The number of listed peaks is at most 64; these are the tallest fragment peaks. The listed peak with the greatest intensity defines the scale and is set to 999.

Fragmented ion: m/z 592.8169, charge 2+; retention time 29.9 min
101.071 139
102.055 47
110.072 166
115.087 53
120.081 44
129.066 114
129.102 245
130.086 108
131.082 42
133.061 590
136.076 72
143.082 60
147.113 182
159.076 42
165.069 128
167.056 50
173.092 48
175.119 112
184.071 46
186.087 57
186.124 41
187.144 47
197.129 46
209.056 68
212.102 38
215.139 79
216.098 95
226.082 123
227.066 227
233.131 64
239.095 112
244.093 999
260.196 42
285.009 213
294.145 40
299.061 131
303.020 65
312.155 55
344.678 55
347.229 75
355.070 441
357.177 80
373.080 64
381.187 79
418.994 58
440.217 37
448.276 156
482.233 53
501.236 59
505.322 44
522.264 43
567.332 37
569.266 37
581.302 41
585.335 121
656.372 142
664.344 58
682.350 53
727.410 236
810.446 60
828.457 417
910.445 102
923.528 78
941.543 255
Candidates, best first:
1) DQLTAAHTSLK [very high, 99%]
PTMs: none; Theoretical neutral mass: 1183.6197 Da; Backbone bonds with an ion: 9 of 10; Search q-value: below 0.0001; Order taken from the database: D1-Q2
Peak identities:
| m/z | ion |
|---|---|
| 101.07 | imm. Q |
| 110.07 | imm. H |
| 115.09 | int AA-CO |
| 129.10 | y1-H2O+ |
| 130.09 | y1-NH3+ |
| 143.08 | int AA |
| 147.11 | y1+ |
| 173.09 | int TA |
| 187.14 | int LT-CO |
| 197.13 | int LT-H2O |
| 215.14 | int LT |
| 216.10 | a2+ |
| 226.08 | b2-H2O+ |
| 227.07 | b2-NH3+ |
| 244.09 | b2+ |
| 260.20 | y2+ |
| 347.23 | y3+ |
| 357.18 | b3+ |
| 381.19 | int TAAH |
| 440.22 | b4-H2O+ |
| 448.28 | y4+ |
| 585.34 | y5+ |
| 656.37 | y6+ |
| 727.41 | y7+ |
| 810.45 | y8-H2O+ |
| 828.46 | y8+ |
| 923.53 | y9-H2O+ |
| 941.54 | y9+ |

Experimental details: The analysed material came from Drosophila melanogaster. Digestion: trypsin. Instrument used: Q Exactive. Fragmentation used: HCD.